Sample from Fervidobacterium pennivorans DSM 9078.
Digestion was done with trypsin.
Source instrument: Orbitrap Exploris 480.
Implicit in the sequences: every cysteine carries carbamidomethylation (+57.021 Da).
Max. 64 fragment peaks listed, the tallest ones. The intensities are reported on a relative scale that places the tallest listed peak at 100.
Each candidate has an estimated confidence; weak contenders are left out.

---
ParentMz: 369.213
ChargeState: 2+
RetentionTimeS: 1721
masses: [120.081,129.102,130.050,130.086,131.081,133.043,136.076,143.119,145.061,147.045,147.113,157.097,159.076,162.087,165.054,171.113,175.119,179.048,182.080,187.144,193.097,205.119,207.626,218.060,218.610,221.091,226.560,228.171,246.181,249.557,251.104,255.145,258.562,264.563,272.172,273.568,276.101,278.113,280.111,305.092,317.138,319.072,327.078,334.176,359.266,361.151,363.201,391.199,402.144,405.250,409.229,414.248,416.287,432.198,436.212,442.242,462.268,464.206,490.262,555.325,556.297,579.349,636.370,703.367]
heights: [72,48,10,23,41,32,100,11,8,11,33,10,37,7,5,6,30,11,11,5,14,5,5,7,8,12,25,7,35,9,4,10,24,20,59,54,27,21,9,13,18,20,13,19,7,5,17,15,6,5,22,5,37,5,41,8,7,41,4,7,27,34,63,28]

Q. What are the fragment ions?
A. 147.11 -> y1 +K, 246.18 -> y2 +V, 359.27 -> y3 +L, 416.29 -> y4 +G, 579.35 -> y5 +Y, 636.37 -> y6 +G, 159.08 -> b2 +TG, 129.10 -> y1-18, 130.09 -> y1-17, 228.17 -> y2-18, 361.15 -> b4-18, 131.08 -> a2, 278.11 -> GYG internal, 334.18 -> YGL internal, 391.20 -> GYGL internal, 136.08 -> Imm-Y

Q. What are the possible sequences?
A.
- TGYGLVK, 0.99

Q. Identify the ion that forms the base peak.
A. The peak at m/z 136.076 is assigned to Imm-Y, which represents the immonium ion of tyrosine.

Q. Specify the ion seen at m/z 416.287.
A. Assignment for m/z 416.287: y4, i.e. the last 4 residues (GLVK), charge 1+.

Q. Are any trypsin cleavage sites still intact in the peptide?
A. Zero missed sites.

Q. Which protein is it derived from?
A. Fervidolysin (fls, Q93LQ6), residues 454 to 460; it is shared, with other genes numbering 3.